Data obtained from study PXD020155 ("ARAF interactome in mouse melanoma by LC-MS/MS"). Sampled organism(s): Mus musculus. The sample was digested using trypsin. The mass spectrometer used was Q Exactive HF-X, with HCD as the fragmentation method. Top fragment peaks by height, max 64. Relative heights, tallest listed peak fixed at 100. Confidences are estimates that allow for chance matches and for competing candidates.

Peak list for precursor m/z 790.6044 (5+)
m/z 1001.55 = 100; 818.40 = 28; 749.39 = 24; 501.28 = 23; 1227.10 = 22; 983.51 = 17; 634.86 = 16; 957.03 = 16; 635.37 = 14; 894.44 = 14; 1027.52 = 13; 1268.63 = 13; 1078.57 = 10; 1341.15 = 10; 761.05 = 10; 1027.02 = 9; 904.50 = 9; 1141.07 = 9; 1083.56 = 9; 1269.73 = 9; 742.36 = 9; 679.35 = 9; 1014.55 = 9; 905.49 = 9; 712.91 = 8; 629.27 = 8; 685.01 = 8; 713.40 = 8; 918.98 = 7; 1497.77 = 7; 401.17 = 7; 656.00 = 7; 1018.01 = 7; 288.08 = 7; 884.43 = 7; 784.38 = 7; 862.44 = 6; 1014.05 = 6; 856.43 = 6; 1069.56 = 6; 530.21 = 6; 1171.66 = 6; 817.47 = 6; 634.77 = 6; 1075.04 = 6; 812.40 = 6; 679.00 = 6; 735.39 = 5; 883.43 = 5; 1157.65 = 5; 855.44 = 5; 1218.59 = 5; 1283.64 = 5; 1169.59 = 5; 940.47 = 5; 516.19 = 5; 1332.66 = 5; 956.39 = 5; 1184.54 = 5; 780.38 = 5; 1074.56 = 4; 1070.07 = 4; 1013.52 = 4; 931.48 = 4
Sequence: RFLELSKEDELHPELESLDGDLDPGLPSTEDVILK
Posterior probability: 90%
Next best: none found
Modified residues: none
Calculated monoisotopic mass: 3947.9892 Da
Mass error: -0.9 ppm
Share of listed intensity explained: 64%
Cleavages seen: 15 of 34
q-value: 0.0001
Protein: ARF GTPase-activating protein GIT1 (Git1, Q68FF6)
Residues: 623-657
Order not shown by the fragments: R1-H12, P13-E14, G25-L26, T29-K35
Peaks accounted for:
ion	m/z
y7	817.47
y8	904.50
y9	1001.55
y9++	501.28
y11	1171.66
y12++	634.86
b12	1497.77
b12++	749.39
b14++	862.44
b15++	918.98
b16++	983.51
b16+++	656.00
b17++	1027.02
b17+++	685.01
b18++	1083.56
b19++	1141.07
b19+++	761.05
b20++	1169.59
b21++	1227.10
b21+++	818.40
b22++	1283.64
b23++	1341.15
b23+++	894.44
b17-H2O++	1018.01
b18-H2O++	1074.56
b18-NH3++	1075.04
b21-NH3++	1218.59
int(DGD)	288.08
int(LDGD)	401.17
int(PSTED)	530.21
b17++ isotope	1027.52